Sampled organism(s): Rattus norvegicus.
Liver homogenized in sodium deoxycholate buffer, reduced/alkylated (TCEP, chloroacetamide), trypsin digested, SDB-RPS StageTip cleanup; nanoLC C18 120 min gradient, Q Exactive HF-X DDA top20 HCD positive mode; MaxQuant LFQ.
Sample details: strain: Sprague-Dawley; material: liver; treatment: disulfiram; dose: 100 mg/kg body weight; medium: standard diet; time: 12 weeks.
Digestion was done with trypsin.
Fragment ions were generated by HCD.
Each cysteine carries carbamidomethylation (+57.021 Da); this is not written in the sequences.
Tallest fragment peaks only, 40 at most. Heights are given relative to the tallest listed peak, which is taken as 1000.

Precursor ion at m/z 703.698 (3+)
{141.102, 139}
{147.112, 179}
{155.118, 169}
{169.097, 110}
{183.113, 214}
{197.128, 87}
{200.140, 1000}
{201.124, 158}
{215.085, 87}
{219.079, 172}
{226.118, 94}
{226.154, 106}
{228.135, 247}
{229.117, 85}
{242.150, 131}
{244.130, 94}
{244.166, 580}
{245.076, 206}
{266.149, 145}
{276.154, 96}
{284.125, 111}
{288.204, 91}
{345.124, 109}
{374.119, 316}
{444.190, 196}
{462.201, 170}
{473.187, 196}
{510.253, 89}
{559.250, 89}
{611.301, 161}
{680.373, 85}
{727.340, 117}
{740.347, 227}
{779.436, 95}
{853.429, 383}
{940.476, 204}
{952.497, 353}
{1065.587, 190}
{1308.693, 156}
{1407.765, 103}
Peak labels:
* 147.112 = y1 +K
* 276.154 = y2 +E
* 510.253 = y4 +SF
* 611.301 = y5 +T
* 740.347 = y6 +E
* 853.429 = y7 +L
* 952.497 = y8 +V
* 1065.587 = y9 +I
* 1308.693 = y11 +DK
* 1407.765 = y12 +V
* 228.135 = b2 +NL
* 200.140 = a2
* 183.113 = internal TV-H2O
* 201.124 = internal TV
* 229.117 = internal LD
* 244.130 = internal DK
* 245.076 = internal DE
* 374.119 = internal DEE
Matches:
- NLDEETVDKIVLETSFEK 90%
Formula: C92H149N21O35
Theoretical neutral mass: 2108.0525 Da
Matched intensity: 56%
Bonds covered: 11 of 17
Protein's organism: Rattus norvegicus
Precursor neutral mass: 2108.072 Da
Order taken from the database: N1-L2, D3-T6, D8-K9, S15-F16